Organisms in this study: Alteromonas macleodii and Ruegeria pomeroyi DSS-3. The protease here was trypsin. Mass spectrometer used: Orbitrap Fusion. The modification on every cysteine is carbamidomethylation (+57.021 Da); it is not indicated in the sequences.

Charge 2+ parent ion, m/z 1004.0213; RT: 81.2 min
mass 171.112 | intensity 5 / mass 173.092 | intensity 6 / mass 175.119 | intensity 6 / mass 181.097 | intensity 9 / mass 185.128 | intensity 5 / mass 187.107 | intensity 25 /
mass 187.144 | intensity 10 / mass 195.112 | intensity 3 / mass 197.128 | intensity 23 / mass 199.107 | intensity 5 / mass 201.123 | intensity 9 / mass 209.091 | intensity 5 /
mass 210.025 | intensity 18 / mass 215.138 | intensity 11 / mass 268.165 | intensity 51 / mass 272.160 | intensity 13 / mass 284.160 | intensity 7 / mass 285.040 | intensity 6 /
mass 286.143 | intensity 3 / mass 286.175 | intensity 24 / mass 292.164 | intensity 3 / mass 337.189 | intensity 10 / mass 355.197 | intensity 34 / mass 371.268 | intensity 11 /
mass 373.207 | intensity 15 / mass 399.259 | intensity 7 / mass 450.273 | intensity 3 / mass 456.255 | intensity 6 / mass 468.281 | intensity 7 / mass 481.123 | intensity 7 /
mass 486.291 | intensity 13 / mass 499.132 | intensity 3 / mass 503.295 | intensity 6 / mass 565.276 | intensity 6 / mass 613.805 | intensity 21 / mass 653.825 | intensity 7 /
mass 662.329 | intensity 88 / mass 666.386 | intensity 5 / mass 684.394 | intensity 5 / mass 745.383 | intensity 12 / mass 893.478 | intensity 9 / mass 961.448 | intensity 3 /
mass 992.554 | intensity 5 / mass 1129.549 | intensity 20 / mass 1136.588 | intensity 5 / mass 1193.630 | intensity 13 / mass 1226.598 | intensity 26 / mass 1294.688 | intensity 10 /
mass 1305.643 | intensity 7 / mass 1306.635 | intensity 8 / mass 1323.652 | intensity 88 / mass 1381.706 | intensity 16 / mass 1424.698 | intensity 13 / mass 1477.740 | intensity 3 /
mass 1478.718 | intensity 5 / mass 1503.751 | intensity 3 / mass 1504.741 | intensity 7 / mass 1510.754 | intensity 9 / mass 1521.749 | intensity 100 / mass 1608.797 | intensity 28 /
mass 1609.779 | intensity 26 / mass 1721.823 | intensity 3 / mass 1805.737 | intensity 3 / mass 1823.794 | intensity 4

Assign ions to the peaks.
[(745.383, "y_6"), (961.448, "y_8 +TD"), (1129.549, "y_10 +PA"), (565.276, "y_10++"), (1226.598, "y_11 +P"), (613.805, "y_11++"), (1323.652, "y_12 +P"), (662.329, "y_12++"), (1424.698, "y_13 +T"), (1521.749, "y_14 +P"), (215.138, "b_2 +LT"), (286.175, "b_3 +A"), (399.259, "b_4 +L"), (486.291, "b_5 +S"), (684.394, "b_7 +PT"), (1305.643, "y_12-H2O"), (1306.635, "y_12-NH3"), (1503.751, "y_14-H2O"), (197.128, "b_2-H2O"), (268.165, "b_3-H2O"), (468.281, "b_5-H2O"), (666.386, "b_7-H2O"), (187.144, "a_2"), (171.112, "int. PT-CO"), (173.092, "int. TA"), (181.097, "int. PT-H2O"), (185.128, "int. AL"), (195.112, "int. PP"), (199.107, "int. PT"), (201.123, "int. LS"), (272.160, "int. ALS"), (292.164, "int. PPP"), (373.207, "int. TALS")]

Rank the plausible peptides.
LTALSPTPPPATDRIEEQA
Match confidence: 99%